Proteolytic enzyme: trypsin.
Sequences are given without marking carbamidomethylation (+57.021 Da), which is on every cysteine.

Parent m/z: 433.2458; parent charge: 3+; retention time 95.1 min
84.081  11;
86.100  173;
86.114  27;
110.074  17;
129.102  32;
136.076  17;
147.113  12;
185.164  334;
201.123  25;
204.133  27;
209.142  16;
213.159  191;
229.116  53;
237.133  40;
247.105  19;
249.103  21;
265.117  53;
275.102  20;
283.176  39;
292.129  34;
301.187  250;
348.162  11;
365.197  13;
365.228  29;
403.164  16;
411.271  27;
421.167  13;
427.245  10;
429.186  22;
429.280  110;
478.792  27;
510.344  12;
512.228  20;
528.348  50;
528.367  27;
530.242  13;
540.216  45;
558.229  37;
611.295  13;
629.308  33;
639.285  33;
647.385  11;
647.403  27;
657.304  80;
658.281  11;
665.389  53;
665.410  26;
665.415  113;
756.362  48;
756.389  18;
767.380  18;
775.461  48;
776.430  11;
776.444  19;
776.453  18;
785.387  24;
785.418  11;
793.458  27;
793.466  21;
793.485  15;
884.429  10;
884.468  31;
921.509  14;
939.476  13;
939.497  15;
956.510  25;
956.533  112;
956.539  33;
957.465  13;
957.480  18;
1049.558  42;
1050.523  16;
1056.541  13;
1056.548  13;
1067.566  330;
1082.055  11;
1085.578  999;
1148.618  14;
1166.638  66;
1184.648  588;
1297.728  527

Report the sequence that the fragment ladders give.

The neutral mass of the precursor (m/z 433.2458, 3+) is 1296.716 Da.

From the C-terminus, the y series, with water plus one proton (19.018) as its origin:
y1 147.113: +128.095 = K
y2 204.133: +57.020 = G
y3 301.187: +97.054 = P
y4 429.280: +128.093 = K
y5 528.348: +99.068 = V
y6 665.410: +137.062 = H
y7 793.466: +128.056 = Q
y8 956.533: +163.067 = Y
y9 1085.578: +129.045 = E
y10 1184.648: +99.070 = V
Mass difference, last y ion to MH+: 113.07 = L/I

Result: IVEYQHVKPGK, 1296.719 Da (calculated). These steps cannot tell L from I.

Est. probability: 0.99
Identified fragments: 84.081 imm K-NH3, 110.074 imm H, 129.102 y1-H2O, 136.076 imm Y, 147.113 y1, 185.164 a2, 201.123 internal VE-CO, 204.133 y2, 213.159 b2, 229.116 internal VE, 237.133 internal HV, 283.176 y3-H2O, 292.129 internal YQ, 301.187 y3, 365.228 internal HVK, 411.271 y4-H2O, 427.245 p-H2O+++, 429.186 internal YQH, 429.280 y4, 528.348 y5, 558.229 internal EYQH, 665.410 y6, 776.444 y7-NH3, 793.466 y7, 939.497 y8-NH3, 956.533 y8, 1067.566 y9-H2O, 1085.578 y9, 1166.638 y10-H2O, 1184.648 y10, 1297.728 p